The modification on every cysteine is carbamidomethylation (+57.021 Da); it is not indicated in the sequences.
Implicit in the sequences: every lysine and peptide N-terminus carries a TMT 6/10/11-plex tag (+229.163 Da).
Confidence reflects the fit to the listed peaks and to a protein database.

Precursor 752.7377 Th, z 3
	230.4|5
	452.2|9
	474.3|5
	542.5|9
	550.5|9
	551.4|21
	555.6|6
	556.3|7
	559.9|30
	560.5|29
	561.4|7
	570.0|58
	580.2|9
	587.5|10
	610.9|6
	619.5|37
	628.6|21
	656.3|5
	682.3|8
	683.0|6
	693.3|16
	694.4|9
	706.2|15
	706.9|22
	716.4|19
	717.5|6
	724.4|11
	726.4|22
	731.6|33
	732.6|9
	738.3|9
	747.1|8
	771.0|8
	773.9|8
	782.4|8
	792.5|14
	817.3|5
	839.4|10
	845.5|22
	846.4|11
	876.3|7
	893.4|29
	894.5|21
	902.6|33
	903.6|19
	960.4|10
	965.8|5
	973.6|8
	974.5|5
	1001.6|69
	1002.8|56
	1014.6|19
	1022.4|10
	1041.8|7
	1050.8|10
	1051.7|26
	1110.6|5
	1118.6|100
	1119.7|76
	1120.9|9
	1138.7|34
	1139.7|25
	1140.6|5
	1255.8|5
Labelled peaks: 452.2 is y3 | 474.3 is b2 | 559.9 is y9++ | 570.0 is b8++ | 580.2 is y4 | 587.5 is b3 | 619.5 is y10-H2O++ | 628.6 is y10++ | 682.3 is b10++ | 693.3 is y5 | 694.4 is y5 iso1 | 706.9 is y12++ | 716.4 is b4 | 717.5 is b4 iso1 | 724.4 is b11-NH3++ or b11-H2O++ | 747.1 is precursor-H2O+++ | 771.0 is y13++ | 782.4 is b12++ | 792.5 is y6 | 839.4 is b13++ | 845.5 is b5 | 846.4 is b5 iso1 | 893.4 is y7 | 902.6 is b6 | 903.6 is b6 iso1 | 960.4 is b15++ | 965.8 is y16++ | 973.6 is a7 | 1001.6 is b7 | 1002.8 is b7 iso1 | 1041.8 is b16++ | 1118.6 is y9 | 1119.7 is y9 iso1 | 1138.7 is b8 | 1139.7 is b8 iso1 | 1255.8 is y10
Best hit: PFIEEGVHPQTVIQNYR, 0.99
PTMs: only the fixed ones
Chemical formula: C100[13C]4H159N26[15N]O29
Theoretical neutral mass: 2255.1902 Da
Error: +0.5 ppm
Bond coverage: 15 of 16
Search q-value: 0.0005
From protein: T-complex protein 1 subunit eta (PAPYR_10108, A0ABQ8U6R9)
Protein positions: 88-104
Species: Paratrimastix pyriformis
Precursor neutral mass: 2255.191 Da
Order taken from the database: P9-Q10

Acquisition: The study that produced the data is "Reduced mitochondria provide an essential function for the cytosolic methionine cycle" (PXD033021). This one is from Paratrimastix pyriformis. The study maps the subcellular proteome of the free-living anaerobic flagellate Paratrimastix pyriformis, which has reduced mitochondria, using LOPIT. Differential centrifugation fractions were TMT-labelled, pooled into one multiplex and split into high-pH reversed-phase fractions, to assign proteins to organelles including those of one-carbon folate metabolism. Protein cleavage by trypsin. Peptides were fragmented with CID and the spectra were recorded on Orbitrap Fusion. Expect fragment mass errors of up to 0.5 m/z.